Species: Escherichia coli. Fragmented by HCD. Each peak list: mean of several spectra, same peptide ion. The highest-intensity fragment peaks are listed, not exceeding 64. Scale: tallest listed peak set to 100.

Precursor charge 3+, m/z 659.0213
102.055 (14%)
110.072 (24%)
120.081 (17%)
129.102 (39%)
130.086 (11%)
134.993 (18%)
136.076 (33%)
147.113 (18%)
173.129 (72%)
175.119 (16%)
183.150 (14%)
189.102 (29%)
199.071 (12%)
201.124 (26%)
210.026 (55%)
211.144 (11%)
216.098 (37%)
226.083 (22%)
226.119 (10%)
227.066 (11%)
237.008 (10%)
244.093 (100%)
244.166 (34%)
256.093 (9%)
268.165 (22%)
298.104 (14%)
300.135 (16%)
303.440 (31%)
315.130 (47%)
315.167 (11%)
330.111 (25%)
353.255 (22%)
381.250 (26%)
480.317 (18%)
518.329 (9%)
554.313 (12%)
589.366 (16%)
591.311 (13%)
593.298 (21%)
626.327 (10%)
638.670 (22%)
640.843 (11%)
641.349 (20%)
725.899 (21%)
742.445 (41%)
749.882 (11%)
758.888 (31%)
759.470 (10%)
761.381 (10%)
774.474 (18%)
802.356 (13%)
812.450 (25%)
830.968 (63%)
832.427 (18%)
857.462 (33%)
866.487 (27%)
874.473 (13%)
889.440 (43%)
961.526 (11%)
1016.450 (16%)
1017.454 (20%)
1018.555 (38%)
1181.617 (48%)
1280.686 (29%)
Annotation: imm(E) 102.06; y1-18 129.10; y1-17 130.09; imm(Y) 136.08; y1 147.11; int(PL-28) 183.15; int(PL) 211.14; a2 216.10; b2-18 226.08; b2-17 227.07; b2 244.09; int(PLG) 268.17; b3-17 298.10; b3 315.13; int(PLGI) 381.25; int(PLGIV) 480.32; y5 518.33; y17(3+) 554.31; y6 589.37; y12(2+) 591.31; y13(2+) 640.84; y15(2+) 725.90; y8-17 742.45; y8 759.47; y17(2+) 830.97; y18(2+) 866.49; y10 961.53; y11 1018.56; y12 1181.62; y13 1280.69
Best match: NEAPLGIVYGSDAVASKGVK - 99%
Calculated mass: 1974.0422 Da | Explained intensity: 51% | Cleavages seen: 11 of 19 | Protein: Molybdate-binding protein ModA (modA, P37329) | Organism: Escherichia coli | Residues whose order the peaks leave open: N1-E2, P4-L5, G6-I7, S11-D12, A13-V14, S16-V19